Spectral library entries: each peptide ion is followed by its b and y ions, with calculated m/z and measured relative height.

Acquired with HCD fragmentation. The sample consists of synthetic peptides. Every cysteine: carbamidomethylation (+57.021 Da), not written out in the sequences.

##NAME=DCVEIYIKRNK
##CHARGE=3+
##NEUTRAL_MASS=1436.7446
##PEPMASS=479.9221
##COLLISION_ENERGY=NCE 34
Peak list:
  147.113:13 = y1
  261.156:5 = y2
  273.180:2 = y4++
  276.065:52 = b2
  329.722:7 = y5++
  375.133:4 = b3
  411.253:43 = y6++
  417.257:21 = y3
  467.795:51 = y7++
  504.176:4 = b4
  532.317:87 = y8++
  545.352:39 = y4
  581.851:100 = y9++
  589.305:1 = b9++
  658.436:32 = y5
  661.866:6 = y10++
  821.499:47 = y6
  934.583:16 = y7
  1063.626:5 = y8

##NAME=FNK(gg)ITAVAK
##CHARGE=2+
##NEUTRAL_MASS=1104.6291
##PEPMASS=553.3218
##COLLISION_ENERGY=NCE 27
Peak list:
  147.113:26 = y1
  218.150:53 = y2
  262.119:35 = b2
  317.218:17 = y3
  388.255:17 = y4
  422.766:30 = y7++
  479.788:51 = y8++
  489.303:71 = y5
  504.257:43 = b3
  602.387:100 = y6
  617.341:17 = b4
  718.388:5 = b5
  789.425:11 = b6
  844.525:78 = y7
  888.494:22 = b7
  958.568:22 = y8
  959.531:16 = b8

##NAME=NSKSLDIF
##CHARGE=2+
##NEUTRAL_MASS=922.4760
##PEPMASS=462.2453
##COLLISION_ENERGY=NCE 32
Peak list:
  166.086:100 = y1
  202.082:4 = b2
  279.170:6 = y2
  323.164:2 = b6++
  330.177:6 = b3
  417.209:7 = b4
  530.293:7 = b5
  645.320:62 = b6
  722.408:4 = y6
  758.404:9 = b7

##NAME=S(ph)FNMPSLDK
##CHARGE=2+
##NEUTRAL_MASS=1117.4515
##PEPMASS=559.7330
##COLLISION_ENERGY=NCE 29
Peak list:
  147.113:14 = y1
  262.140:10 = y2
  280.158:2 = y5++
  315.074:7 = b2
  375.224:6 = y3
  429.117:10 = b3
  462.256:6 = y4
  559.309:100 = y5
  560.157:2 = b4
  690.349:67 = y6
  804.392:33 = y7
  951.460:5 = y8

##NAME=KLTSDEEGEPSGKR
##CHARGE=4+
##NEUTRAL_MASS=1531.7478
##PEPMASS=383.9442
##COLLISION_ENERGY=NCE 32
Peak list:
  175.119:18 = y1
  224.137:4 = y4++
  242.186:9 = b2
  272.664:100 = y5++
  303.214:2 = y2
  343.234:8 = b3
  360.235:16 = y3
  365.696:10 = y7++
  430.217:2 = y8++
  430.266:4 = b4
  447.267:45 = y4
  544.320:91 = y5
  673.363:2 = y6
  674.336:6 = b6
  730.384:5 = y7

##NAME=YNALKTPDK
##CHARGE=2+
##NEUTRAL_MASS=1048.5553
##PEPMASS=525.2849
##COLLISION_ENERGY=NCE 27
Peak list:
  147.113:29 = y1
  262.140:6 = y2
  278.114:85 = b2
  349.151:57 = b3
  359.193:35 = y3
  386.732:20 = y7++
  443.753:61 = y8++
  460.240:42 = y4
  462.235:14 = b4
  588.335:46 = y5
  590.330:4 = b5
  691.377:17 = b6
  701.419:54 = y6
  772.456:100 = y7
  788.430:1 = b7
  886.499:24 = y8
  903.457:21 = b8

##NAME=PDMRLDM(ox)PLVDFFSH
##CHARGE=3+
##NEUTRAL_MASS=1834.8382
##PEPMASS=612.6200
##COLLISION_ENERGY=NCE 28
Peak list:
  156.077:66 = y1
  213.087:7 = b2
  364.673:23 = b6++
  390.177:12 = y3
  438.191:100 = b7++
  481.243:39 = y8++
  486.717:39 = b8++
  537.246:18 = y4
  543.260:59 = b9++
  592.794:10 = b10++
  650.307:12 = b11++
  652.273:53 = y5
  728.340:16 = b6
  751.341:84 = y6
  797.376:34 = b13++
  812.387:19 = y13++
  864.425:9 = y7
  869.900:21 = y14++
  875.375:57 = b7
  961.478:29 = y8
  1085.512:8 = b9

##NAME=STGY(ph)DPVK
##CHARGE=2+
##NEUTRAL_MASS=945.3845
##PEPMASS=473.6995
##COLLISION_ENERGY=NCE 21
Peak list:
  147.113:4 = y1
  189.087:36 = b2
  343.234:11 = y3
  379.660:3 = y6++
  430.184:20 = y7++
  458.261:2 = y4
  489.138:1 = b4
  604.165:4 = b5
  701.291:4 = y5
  758.312:100 = y6
  800.286:2 = b7
  859.360:3 = y7

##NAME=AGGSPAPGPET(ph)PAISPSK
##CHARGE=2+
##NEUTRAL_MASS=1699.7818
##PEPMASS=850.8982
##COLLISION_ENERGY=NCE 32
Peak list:
  129.066:5 = b2
  147.113:7 = y1
  234.145:6 = y2
  273.119:16 = b4
  331.198:34 = y3
  370.172:13 = b5
  418.230:45 = y4
  441.209:27 = b6
  531.314:8 = y5
  553.760:5 = y10++
  630.797:100 = y12++
  699.404:58 = y7
  714.842:22 = y14++
  815.380:7 = y17++
  1106.513:11 = y10
  1260.587:65 = y12
  1428.677:6 = y14